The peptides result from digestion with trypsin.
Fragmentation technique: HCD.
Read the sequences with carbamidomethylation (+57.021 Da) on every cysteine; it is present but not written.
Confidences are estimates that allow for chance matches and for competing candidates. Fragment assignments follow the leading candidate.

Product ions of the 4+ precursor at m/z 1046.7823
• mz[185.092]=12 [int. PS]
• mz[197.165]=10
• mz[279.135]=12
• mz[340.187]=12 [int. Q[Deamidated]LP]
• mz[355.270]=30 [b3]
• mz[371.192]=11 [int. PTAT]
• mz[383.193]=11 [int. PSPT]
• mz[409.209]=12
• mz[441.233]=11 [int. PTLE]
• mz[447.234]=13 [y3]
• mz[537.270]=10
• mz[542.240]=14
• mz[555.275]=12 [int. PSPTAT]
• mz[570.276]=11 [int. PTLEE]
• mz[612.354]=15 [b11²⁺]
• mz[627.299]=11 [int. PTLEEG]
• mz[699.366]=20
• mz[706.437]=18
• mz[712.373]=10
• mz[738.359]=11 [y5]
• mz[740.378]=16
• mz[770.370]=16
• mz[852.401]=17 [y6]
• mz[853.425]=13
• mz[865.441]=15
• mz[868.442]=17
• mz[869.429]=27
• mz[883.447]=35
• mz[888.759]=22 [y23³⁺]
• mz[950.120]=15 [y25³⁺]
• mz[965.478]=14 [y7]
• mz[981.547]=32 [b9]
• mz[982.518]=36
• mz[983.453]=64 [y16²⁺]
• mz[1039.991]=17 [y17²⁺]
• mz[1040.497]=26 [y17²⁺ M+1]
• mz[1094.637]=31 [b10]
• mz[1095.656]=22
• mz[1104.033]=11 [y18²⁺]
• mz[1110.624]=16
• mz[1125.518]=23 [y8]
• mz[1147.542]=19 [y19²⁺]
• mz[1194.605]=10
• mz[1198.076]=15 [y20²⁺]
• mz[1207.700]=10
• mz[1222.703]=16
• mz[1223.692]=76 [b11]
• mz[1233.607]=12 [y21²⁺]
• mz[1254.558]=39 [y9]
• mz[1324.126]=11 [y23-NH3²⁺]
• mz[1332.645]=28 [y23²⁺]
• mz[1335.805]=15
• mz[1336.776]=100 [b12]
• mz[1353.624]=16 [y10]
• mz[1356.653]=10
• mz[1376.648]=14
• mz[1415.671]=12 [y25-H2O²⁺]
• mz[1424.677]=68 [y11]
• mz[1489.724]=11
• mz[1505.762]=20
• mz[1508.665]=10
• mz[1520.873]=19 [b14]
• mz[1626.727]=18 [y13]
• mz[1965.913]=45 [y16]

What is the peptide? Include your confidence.
KIIPTLEEGLQ[Deamidated]LPSPTATSQLPLESDAVECLNYQHYK (confident, 99%)

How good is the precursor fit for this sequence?
Theoretical m/z = 1046.7831, thus error = -0.8 ppm.

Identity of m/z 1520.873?
That peak, m/z 1520.873, is b14: the first 14 residues (KIIPTLEEGLQLPS), charge 1+.